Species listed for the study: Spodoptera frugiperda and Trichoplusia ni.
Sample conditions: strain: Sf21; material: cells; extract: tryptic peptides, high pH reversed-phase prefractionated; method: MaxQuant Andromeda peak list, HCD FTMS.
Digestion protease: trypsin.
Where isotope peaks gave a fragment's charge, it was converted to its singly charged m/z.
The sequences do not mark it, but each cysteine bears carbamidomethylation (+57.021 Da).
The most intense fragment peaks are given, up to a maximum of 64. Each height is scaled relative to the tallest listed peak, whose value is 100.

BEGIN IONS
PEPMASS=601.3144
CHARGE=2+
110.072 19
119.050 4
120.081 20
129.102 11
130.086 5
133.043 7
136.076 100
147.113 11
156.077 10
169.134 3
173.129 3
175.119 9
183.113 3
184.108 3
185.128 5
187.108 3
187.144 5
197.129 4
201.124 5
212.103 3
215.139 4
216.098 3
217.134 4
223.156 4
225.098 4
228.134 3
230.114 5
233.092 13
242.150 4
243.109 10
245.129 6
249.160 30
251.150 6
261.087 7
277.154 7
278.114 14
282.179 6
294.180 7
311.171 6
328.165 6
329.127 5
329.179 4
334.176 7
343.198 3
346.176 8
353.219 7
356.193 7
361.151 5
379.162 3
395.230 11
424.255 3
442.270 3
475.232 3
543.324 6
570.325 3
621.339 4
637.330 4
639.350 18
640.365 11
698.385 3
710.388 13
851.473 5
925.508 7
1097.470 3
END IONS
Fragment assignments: [(147.113, "y1+ +K"), (294.180, "y2+ +F"), (395.230, "y3+ +T"), (639.350, "y5+ +PF"), (710.388, "y6+ +A"), (278.114, "b2+ +YN"), (379.162, "b3+ +T"), (129.102, "y1-H2O+"), (130.086, "y1-NH3+"), (277.154, "y2-NH3+"), (621.339, "y5-H2O+"), (311.171, "y5-H2O++"), (261.087, "b2-NH3+"), (361.151, "b3-H2O+"), (185.128, "LA internal"), (187.144, "TL-CO internal"), (197.129, "TL-H2O internal"), (215.139, "TL internal"), (216.098, "NT internal"), (217.134, "PF-CO internal"), (245.129, "PF internal"), (282.179, "LAP internal"), (328.165, "PFT-H2O internal"), (329.179, "NTL internal"), (346.176, "PFT internal"), (120.081, "imm F"), (136.076, "imm Y")]
Top candidate: YNTLAPFTFK (confidence 99%)
Formula: C59H84N12O15
Theoretical neutral mass: 1200.6179 Da
Precursor mass error: -3.0 ppm
Protein: Guanylate cyclase (LOC118267003, A0A2H1WKG2)
Species: Spodoptera frugiperda
Order taken from the database: Y1-N2, P6-F7